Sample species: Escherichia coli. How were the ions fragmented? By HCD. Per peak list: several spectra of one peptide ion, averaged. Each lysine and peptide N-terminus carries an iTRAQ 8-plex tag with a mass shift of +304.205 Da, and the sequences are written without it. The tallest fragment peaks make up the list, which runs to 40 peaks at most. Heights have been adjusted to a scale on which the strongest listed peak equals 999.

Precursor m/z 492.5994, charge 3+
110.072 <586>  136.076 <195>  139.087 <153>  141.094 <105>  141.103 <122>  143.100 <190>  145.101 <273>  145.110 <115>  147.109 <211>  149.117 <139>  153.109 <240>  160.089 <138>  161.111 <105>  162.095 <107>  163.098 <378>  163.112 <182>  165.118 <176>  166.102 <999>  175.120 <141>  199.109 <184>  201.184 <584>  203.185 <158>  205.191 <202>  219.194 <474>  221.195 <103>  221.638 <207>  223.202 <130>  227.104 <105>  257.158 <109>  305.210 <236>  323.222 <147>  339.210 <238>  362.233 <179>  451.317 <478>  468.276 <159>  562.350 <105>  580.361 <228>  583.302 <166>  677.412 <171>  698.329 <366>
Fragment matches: {"136.076": "Imm-Y", "305.210": "whole tag", "339.210": "y3++", "451.317": "y1", "468.276": "b1", "562.350": "y2-H2O", "580.361": "y2", "583.302": "b2", "677.412": "y3", "698.329": "b3"}
Sequence: YN(deam)DTPEK (99%)
Modifications: deamidation on N2
Taxon: Escherichia coli
Residues the ladder does not order: none